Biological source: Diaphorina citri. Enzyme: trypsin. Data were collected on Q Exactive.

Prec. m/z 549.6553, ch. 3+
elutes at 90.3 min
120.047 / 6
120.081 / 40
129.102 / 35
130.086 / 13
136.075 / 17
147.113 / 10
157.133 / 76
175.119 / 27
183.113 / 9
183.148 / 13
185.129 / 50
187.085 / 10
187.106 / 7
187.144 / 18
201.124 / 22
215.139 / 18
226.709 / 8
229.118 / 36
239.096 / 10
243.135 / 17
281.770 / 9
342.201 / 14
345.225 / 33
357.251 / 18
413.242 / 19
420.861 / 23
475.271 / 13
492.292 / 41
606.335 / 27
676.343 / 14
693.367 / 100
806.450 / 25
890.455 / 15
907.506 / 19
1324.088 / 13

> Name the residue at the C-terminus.
Arginine [R].

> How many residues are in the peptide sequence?
Length: 15 residues.

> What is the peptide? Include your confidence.
ALVEILTTLSNFGIR - confident, 99%

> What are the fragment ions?
175.119	y1
345.225	y3
492.292	y4
606.335	y5
693.367	y6
806.450	y7
907.506	y8
185.129	b2
413.242	b4
475.271	y4-17
676.343	y6-17
157.133	a2
183.113	internal LS-18
187.144	internal LT-28
201.124	internal LS
215.139	internal LT
229.118	internal VE
243.135	internal EI
342.201	internal LVE
120.081	Imm-F

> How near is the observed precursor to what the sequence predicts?
Using the theoretical m/z of 549.6540, one obtains an error of +2.3 ppm.

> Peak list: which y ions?
y1, y3, y4, y5, y6, y7 and y8.

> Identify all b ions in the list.
b2 and b4.